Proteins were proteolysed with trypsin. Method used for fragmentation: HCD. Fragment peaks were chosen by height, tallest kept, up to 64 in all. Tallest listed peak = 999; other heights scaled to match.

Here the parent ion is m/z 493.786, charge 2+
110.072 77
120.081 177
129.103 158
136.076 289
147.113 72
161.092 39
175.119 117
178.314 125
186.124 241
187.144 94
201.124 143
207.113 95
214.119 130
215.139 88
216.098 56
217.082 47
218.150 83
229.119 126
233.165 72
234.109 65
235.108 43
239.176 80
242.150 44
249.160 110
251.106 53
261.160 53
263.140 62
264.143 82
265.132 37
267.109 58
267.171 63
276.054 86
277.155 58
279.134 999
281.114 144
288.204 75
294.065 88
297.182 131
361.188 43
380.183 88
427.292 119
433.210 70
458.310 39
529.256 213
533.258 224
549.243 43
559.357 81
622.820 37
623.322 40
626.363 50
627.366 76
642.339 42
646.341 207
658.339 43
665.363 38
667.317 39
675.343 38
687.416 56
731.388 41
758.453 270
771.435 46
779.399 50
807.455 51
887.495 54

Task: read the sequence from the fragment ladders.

Charge 2+ and m/z 493.786 put the neutral mass of the precursor at 985.557 Da.

From a start of water plus a proton (19.018), the y ions read from the C-terminal end:
y1 175.119: +156.101 = R
y2 288.204: +113.085 = L/I
y4 458.310: +170.106 = a gap consistent with A + V, or G + L/I
y5 559.357: +101.047 = T
y6 687.416: +128.059 = Q
y7 758.453: +71.037 = A
y8 887.495: +129.042 = E
From the final y ion to the whole peptide (MH+): 99.07 = V

These singly charged ions give only part of the sequence: VEAQT<170.106>LR. L is written for L/I.

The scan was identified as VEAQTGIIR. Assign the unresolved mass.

170.106: GI, 170.106 by calculation
The whole peptide comes to 985.556 Da, against 985.557 measured.

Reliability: high, 99%
Annotated peaks:
175.12	y1+
288.20	y2+
458.31	y4+
559.36	y5+
687.42	y6+
758.45	y7+
887.50	y8+
229.12	b2+
201.12	a2+